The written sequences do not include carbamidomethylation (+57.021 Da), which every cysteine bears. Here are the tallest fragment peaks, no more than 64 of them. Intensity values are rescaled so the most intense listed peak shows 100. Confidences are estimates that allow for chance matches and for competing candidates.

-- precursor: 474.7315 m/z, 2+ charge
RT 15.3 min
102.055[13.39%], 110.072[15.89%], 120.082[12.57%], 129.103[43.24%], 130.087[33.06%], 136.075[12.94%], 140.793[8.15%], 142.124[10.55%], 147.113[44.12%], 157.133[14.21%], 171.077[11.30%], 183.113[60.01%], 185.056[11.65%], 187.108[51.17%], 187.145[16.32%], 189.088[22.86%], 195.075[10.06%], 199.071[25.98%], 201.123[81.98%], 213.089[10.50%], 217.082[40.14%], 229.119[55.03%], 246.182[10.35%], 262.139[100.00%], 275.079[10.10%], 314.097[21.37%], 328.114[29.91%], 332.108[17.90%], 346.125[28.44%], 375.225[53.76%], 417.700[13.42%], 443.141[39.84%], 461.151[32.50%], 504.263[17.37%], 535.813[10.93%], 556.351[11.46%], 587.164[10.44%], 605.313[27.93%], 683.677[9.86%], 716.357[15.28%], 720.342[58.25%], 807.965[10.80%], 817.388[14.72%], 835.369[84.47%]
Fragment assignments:
ion	m/z
Imm-E	102.055
y1-H2O	129.103
y1-NH3	130.087
y1	147.113
int(DT-CO)	189.088
int(DT-H2O)	199.071
a2	201.123
int(DT)	217.082
b2	229.119
y2	262.139
int(DDT-H2O)	314.097
int(DTE-H2O)	328.114
int(DDT)	332.108
int(DTE)	346.125
y3	375.225
int(DDTE)	461.151
y4	504.263
y5	605.313
y6	720.342
y7	835.369
Ranked matches:
#1 LDDTEIDK, 0.99
Modifications: none
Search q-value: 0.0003
From protein: Complement factor H (LOC106595673, A0ABM3CBC1)
Organism: Salmo salar
Residues the ladder does not order: none

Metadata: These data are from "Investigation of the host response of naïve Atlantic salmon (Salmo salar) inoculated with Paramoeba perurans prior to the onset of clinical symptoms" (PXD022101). Sample organism: Salmo salar. Digestion of the proteins employed trypsin. Spectra were acquired by HCD fragmentation; the instrument was Q Exactive.